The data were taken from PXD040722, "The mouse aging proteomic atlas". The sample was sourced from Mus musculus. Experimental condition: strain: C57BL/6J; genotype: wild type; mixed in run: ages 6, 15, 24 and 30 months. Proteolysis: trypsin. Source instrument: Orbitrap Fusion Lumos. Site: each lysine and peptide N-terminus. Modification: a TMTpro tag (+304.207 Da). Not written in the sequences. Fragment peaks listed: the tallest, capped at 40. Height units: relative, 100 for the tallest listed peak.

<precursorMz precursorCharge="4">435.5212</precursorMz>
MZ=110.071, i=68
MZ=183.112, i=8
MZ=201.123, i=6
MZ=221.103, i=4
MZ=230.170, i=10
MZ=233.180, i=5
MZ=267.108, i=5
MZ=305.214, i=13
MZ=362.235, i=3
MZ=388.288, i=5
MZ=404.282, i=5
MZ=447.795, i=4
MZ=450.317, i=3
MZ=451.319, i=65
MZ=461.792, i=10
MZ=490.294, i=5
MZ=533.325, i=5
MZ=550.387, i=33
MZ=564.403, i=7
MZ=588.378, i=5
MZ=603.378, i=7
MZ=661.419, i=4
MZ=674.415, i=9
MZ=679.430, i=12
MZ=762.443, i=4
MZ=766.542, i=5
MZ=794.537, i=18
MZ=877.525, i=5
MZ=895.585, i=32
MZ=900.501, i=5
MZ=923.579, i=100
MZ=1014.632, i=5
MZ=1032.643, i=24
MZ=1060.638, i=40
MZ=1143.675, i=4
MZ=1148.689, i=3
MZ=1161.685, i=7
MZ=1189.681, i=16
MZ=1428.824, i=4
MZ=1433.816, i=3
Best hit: GKEHEVK (0.99)
Modified residues: only the fixed ones; Formula: C59[13C]21H134N14[15N]6O21; Precursor mass error: -0.1 ppm; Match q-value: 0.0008; Source protein: Laminin subunit gamma-1 (Lamc1, P02468); Protein positions: 1314-1320; Measured neutral mass: 1738.056 Da; Residues the ladder does not order: none
Peak assignments: {"imm(H)": 110.071, "internal EH": 267.108, "tag ion": 305.214, "b1": 362.235, "y1": 451.319, "y2": 550.387, "y3-H2O": 661.419, "y3": 679.430, "a2": 766.542, "b2": 794.537, "a3": 895.585, "b3": 923.579, "a4": 1032.643, "b4": 1060.638, "a5": 1161.685, "b5": 1189.681}